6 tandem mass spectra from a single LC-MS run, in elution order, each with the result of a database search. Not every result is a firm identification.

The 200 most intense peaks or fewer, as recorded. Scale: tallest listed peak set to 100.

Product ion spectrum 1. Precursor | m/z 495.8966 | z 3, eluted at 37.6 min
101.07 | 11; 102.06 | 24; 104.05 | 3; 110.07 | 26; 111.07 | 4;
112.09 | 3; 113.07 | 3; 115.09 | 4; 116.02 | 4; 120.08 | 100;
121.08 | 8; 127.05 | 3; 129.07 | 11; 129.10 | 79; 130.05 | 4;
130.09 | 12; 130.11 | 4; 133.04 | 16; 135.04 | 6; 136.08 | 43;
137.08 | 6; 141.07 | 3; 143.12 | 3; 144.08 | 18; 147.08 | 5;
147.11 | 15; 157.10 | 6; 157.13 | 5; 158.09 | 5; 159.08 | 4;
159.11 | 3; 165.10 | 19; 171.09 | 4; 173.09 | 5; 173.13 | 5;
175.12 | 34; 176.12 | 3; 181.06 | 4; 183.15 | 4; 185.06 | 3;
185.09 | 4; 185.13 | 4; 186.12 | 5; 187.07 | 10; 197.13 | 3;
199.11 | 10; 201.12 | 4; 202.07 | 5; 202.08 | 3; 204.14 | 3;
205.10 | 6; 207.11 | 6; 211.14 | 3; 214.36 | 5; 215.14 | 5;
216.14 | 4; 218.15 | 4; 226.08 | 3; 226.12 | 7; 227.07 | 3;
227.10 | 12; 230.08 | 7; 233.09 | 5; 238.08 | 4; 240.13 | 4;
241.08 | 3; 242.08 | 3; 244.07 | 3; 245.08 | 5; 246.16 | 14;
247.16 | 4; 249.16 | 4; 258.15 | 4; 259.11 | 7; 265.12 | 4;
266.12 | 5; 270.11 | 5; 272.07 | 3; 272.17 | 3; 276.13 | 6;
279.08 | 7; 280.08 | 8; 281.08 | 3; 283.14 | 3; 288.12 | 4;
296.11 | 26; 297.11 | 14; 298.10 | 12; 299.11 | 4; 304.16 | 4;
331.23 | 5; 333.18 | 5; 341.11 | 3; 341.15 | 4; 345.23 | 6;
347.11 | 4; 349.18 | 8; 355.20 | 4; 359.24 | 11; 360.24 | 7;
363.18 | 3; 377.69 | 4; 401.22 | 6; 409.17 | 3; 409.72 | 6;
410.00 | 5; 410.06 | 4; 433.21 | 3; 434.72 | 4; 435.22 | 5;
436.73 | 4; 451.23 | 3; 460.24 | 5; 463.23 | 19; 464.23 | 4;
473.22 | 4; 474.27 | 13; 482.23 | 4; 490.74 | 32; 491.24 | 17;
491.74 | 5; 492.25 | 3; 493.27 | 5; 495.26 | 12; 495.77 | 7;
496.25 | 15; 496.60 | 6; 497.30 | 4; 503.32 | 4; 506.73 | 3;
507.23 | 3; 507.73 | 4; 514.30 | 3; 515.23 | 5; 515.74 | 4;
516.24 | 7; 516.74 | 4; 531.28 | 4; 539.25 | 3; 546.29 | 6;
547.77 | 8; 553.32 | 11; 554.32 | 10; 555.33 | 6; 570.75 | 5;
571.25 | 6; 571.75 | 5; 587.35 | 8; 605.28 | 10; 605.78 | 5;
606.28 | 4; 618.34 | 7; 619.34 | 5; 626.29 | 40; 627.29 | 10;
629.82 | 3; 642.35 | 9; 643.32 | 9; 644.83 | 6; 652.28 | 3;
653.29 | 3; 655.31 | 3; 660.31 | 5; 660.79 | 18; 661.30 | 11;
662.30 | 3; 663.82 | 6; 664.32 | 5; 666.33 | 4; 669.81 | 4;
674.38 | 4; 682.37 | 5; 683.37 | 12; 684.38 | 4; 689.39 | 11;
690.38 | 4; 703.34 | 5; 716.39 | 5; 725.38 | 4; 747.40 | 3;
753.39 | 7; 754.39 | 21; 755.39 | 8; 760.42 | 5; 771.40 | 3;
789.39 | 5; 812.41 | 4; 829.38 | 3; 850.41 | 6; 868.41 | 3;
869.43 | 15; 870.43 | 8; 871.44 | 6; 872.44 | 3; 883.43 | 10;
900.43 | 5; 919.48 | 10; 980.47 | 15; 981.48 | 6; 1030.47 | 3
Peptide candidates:
1. FQDNPEKYNSSR via the M+1 peak, 0.99
Bond coverage: 9 of 11 | Order not shown by the fragments: F1-Q2
Fragment assignments:
101.07: immonium Q
102.06: immonium E
112.09: immonium R-NH3
120.08: immonium F
121.08: immonium F iso1
136.08: immonium Y
137.08: immonium Y iso1
158.09: y1-NH3
175.12: y1
176.12: y1 iso1
259.11: b2-NH3
276.13: b2
341.15: int NPE
349.18: y3
377.69: y6++
433.21: y7-H2O++
463.23: y4
464.23: y4 iso1
482.23: y8-NH3++
490.74: y8++
491.24: y8++ iso1
491.74: y8++ iso2
492.25: y8++ iso3
539.25: y9-NH3++
547.77: y9++
605.28: y10++
605.78: y10++ iso1
626.29: y5
627.29: y5 iso1
660.31: y11-H2O++
660.79: y11-NH3++
661.30: y11-NH3++ iso1
754.39: y6
755.39: y6 iso1
883.43: y7
980.47: y8
981.48: y8 iso1

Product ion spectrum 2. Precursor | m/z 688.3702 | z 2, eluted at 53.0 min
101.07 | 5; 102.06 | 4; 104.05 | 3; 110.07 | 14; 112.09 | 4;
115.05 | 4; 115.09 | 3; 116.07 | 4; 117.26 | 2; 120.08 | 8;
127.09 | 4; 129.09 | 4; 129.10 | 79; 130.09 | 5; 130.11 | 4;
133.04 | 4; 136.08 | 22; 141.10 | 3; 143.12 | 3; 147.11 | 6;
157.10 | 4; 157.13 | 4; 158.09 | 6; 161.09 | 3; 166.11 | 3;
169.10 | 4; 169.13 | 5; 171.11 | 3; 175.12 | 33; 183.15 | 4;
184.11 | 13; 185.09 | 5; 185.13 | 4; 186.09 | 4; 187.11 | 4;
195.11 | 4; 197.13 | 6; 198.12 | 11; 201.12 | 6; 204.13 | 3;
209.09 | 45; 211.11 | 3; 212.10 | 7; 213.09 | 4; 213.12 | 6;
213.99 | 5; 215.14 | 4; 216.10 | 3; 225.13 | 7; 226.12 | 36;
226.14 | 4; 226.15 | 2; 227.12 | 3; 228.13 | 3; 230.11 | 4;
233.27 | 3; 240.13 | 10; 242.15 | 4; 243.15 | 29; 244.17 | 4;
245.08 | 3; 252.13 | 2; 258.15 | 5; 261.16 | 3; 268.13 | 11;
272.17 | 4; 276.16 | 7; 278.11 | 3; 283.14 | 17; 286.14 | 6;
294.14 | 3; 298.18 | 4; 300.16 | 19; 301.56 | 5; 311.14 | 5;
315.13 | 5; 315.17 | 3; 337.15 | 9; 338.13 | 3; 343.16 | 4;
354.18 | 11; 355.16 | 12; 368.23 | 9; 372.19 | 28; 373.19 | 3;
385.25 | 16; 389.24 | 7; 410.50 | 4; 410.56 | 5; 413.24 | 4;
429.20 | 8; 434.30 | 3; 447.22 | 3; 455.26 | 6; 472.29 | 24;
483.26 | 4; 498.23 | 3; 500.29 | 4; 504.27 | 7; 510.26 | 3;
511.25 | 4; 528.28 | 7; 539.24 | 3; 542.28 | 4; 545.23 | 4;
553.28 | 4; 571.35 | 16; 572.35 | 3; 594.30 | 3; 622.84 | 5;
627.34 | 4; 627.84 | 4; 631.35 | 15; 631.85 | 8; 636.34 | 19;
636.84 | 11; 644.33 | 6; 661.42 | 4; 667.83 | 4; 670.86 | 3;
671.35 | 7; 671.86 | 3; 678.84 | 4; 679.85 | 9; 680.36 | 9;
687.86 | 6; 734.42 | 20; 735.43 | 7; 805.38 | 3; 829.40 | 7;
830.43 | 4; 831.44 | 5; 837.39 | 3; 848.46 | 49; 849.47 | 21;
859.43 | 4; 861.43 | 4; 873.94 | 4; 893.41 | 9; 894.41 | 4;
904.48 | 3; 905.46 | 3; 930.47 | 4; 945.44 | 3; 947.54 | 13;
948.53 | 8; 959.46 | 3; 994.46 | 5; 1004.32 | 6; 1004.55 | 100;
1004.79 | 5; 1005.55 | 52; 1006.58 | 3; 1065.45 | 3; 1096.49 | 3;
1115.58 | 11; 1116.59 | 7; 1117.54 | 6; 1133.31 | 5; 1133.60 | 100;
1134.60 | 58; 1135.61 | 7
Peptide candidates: no reliable match

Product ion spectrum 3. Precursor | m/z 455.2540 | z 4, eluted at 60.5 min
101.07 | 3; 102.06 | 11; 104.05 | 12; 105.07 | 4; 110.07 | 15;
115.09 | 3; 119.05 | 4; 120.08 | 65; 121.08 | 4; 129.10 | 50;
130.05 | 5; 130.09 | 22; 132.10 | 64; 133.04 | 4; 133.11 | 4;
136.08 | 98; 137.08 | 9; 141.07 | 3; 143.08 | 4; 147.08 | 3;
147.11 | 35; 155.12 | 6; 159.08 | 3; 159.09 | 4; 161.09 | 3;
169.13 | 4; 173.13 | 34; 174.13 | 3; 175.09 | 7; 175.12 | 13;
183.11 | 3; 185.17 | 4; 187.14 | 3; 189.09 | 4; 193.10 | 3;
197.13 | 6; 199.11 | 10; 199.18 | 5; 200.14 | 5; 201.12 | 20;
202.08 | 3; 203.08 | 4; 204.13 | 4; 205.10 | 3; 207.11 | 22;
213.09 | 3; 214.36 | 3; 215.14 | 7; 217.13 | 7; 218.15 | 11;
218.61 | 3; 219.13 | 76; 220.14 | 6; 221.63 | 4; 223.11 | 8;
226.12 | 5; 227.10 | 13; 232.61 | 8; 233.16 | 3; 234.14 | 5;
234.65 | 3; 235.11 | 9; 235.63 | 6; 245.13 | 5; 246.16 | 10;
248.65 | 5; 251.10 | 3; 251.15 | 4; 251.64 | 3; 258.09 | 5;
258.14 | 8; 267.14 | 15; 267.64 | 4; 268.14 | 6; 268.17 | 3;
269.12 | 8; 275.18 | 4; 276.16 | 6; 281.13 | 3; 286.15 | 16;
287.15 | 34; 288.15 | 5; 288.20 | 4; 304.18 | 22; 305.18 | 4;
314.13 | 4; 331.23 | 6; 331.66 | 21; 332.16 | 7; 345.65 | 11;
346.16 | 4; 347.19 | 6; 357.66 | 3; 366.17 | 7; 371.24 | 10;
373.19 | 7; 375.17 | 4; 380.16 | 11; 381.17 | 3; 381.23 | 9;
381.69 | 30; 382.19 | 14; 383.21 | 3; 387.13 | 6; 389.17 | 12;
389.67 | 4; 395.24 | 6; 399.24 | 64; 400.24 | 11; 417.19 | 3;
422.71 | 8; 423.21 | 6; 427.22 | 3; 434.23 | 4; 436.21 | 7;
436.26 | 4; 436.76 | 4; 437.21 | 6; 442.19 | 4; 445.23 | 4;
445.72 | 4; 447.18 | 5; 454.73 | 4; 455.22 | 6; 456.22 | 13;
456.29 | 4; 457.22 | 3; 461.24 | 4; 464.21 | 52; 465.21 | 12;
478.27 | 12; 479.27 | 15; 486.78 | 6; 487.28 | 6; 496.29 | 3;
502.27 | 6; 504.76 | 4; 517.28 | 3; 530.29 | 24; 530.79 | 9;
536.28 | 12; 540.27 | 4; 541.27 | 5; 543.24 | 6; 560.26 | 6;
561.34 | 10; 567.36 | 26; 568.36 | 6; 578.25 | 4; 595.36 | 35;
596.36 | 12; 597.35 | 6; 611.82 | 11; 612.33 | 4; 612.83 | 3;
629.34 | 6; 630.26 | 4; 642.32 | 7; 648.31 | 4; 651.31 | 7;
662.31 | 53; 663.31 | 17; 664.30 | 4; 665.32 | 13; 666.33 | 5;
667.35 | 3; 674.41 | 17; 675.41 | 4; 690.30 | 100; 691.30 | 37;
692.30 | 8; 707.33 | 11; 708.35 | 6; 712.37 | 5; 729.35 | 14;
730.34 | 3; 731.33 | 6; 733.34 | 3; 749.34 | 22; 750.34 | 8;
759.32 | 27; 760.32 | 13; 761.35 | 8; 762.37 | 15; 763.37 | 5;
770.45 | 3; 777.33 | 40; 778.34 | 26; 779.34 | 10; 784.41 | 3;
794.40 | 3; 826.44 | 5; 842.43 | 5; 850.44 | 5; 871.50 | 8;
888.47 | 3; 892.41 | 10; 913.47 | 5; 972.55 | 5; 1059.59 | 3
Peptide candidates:
1. ERLPVYSTTARPDIAK via the M+1 peak, 0.99
Bond coverage: 11 of 15 | Order not shown by the fragments: E1-R2, A10-D13
Fragment assignments:
102.06: a1
129.10: y1-H2O
130.09: y1-NH3
136.08: immonium Y
137.08: immonium Y iso1
147.11: y1
200.14: y2-H2O
201.12: y2-NH3
218.15: y2
248.65: b4++
269.12: b2-NH3
286.15: b2
331.23: y3
371.24: a3
381.23: b3-H2O
399.24: b3
400.24: b3 iso1
478.27: y9-NH3++
486.78: y9++
487.28: y9++ iso1
496.29: b4
530.29: y10++
530.79: y10++ iso1
567.36: a5
568.36: a5 iso1
595.36: b5
596.36: b5 iso1
611.82: y11++
612.33: y11++ iso1
612.83: y11++ iso2
770.45: y7
871.50: y8
972.55: y9
1059.59: y10

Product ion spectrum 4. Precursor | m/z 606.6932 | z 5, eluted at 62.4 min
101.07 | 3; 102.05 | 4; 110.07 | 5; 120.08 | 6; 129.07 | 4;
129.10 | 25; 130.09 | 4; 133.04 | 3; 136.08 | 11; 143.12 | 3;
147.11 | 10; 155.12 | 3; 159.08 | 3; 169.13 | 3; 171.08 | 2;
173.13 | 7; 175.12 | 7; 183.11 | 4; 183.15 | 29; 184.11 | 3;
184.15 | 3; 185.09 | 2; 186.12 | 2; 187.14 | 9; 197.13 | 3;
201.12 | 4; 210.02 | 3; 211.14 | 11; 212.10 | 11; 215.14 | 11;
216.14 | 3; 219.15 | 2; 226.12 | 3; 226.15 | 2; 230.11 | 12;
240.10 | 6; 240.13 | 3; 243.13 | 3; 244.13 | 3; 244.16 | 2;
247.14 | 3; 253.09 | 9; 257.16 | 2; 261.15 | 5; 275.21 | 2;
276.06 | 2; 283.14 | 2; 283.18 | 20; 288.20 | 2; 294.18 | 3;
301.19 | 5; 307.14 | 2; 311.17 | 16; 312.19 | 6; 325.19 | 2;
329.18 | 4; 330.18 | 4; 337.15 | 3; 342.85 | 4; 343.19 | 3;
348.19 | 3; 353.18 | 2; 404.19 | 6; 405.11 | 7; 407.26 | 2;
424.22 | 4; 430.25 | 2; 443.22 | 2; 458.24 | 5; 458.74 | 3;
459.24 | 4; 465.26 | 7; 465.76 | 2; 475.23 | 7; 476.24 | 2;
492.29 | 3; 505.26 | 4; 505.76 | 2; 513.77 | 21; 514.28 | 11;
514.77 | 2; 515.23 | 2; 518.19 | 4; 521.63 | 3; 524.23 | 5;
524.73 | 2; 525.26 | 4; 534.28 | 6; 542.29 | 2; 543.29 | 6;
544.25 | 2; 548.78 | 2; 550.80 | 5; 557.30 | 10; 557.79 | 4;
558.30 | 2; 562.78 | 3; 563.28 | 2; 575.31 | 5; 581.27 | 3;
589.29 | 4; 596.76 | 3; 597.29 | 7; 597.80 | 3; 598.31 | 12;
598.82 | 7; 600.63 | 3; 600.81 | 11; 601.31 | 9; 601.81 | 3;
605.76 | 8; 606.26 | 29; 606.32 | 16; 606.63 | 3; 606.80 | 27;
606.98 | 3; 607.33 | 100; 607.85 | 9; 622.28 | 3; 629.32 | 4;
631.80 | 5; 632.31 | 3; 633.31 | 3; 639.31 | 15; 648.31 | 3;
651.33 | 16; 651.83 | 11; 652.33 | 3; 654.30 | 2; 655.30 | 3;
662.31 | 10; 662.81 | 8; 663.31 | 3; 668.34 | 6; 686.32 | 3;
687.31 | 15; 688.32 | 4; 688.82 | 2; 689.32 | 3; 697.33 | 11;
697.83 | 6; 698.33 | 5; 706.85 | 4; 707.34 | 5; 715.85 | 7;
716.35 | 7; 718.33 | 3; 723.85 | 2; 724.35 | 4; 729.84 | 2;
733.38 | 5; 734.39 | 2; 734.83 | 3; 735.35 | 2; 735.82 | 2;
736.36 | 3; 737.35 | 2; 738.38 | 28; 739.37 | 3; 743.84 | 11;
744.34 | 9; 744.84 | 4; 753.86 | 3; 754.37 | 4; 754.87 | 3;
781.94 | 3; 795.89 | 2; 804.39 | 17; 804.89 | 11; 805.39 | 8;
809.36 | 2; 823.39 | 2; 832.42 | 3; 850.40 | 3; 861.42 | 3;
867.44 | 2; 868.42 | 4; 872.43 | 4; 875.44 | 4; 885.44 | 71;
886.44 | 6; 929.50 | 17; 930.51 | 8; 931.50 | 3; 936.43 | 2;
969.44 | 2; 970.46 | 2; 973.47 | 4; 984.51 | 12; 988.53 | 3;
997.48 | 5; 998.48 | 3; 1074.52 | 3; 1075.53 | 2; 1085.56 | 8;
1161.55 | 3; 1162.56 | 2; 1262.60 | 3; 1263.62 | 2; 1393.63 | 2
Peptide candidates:
1. DHTLNSANGHYLYIETSSPQRP[+15.9949]GQTAR, 0.30
2. DHTLNSANGHYLYIETSSP[+15.9949]QRPGQTAR, 0.05
The site of the modification is ambiguous.
Fragment assignments, taking the likeliest candidate:
101.07: immonium Q
102.05: immonium E
110.07: immonium H
136.08: immonium Y
175.12: y1
253.09: b2
330.18: y3-NH3
342.85: y9+++
343.19: y9+++ iso1
465.26: y8++
465.76: y8++ iso1
505.26: y9-NH3++
505.76: y9-NH3++ iso1
513.77: y9++
514.28: y9++ iso1
514.77: y9++ iso2
515.23: b10-H2O++
524.23: b10++
524.73: b10++ iso1
548.78: y10-NH3++
557.30: y10++
581.27: b5
596.76: b11-H2O++
600.81: y11++
601.31: y11++ iso1
601.81: y11++ iso2
651.33: y12++
651.83: y12++ iso1
662.31: b12++
662.81: b12++ iso1
663.31: b12++ iso2
706.85: y13-H2O++
707.34: y13-H2O++ iso1
715.85: y13++
716.35: y13++ iso1
734.83: b13-H2O++
743.84: b13++
744.34: b13++ iso1
744.84: b13++ iso2
929.50: y8
930.51: y8 iso1

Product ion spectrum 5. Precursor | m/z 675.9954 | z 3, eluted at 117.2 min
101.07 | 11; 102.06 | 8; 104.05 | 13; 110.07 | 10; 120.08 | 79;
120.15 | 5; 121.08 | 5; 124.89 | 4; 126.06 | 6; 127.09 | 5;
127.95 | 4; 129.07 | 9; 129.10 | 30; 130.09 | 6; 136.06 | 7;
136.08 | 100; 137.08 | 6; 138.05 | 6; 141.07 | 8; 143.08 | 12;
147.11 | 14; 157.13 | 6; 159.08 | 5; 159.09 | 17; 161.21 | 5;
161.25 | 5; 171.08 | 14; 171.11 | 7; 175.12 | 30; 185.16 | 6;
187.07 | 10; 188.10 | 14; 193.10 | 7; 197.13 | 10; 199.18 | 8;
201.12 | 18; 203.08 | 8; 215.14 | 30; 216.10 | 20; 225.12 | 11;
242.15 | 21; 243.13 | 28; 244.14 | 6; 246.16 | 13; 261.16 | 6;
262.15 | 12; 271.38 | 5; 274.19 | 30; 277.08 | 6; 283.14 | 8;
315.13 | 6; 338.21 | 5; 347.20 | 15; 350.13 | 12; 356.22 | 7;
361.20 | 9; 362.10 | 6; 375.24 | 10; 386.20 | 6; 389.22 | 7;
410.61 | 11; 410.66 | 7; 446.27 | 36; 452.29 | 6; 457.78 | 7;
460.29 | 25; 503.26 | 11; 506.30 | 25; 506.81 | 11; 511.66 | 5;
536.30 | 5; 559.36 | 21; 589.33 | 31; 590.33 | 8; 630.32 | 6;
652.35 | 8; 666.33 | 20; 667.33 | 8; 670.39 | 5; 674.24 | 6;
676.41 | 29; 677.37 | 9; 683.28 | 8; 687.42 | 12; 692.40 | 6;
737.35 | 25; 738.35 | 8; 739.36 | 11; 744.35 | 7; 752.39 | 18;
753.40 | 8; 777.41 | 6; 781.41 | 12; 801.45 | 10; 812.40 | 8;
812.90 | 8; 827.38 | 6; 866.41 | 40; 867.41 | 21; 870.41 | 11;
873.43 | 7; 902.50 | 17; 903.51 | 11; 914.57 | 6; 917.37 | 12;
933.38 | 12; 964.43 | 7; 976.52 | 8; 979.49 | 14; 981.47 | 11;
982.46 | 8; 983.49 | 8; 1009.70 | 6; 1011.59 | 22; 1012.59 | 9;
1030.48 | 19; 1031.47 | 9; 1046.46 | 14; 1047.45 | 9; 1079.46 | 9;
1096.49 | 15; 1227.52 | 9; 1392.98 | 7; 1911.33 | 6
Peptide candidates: no reliable match

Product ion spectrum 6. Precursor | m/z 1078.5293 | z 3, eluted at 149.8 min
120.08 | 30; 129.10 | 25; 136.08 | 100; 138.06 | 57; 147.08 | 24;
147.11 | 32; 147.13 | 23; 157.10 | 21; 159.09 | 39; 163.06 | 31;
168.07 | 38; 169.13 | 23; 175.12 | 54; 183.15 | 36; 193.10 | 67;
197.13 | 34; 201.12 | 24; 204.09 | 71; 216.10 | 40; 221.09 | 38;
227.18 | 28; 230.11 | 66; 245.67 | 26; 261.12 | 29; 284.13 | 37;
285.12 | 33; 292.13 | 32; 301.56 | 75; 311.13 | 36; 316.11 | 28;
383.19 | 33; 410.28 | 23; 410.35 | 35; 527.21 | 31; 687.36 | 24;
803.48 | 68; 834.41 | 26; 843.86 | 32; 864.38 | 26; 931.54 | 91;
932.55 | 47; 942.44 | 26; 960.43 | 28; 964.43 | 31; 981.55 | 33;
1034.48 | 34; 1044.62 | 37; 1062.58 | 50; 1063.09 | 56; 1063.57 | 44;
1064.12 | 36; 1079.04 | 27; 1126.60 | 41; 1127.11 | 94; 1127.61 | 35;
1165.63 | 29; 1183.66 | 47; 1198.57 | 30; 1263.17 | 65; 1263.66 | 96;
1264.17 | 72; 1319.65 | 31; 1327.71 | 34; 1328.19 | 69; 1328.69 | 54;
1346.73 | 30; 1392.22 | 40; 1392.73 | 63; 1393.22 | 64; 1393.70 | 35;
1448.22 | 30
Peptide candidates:
1. GYTQ[+0.9840]EEC[+57.0215]LQYRPVVYSNTIQSMIAIIR, 0.25
2. GYTQEEC[+57.0215]LQYRPVVYSNTIQSMIAIIR via the M+1 peak, 0.05
3. GYTQEEC[+57.0215]LQ[+0.9840]YRPVVYSNTIQSMIAIIR, 0.05
Fragment assignments, taking the likeliest candidate:
136.08: immonium Y
175.12: y1
193.10: a2
221.09: b2
803.48: y7
931.54: y8
932.55: y8 iso1
1044.62: y9
1062.58: y18++
1126.60: y19++
1127.11: y19++ iso1
1127.61: y19++ iso2
1263.17: y21++
1327.71: y22++
1346.73: y12
1392.22: y23++
1392.73: y23++ iso1
1393.22: y23++ iso2
1448.22: y24-NH3++

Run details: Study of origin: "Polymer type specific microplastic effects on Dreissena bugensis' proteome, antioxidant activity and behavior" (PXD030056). The sample was sourced from Dreissena rostriformis bugensis. Conditions of this sample: material: digestive gland. The digest was prepared with trypsin. Data were collected on Q Exactive HF-X.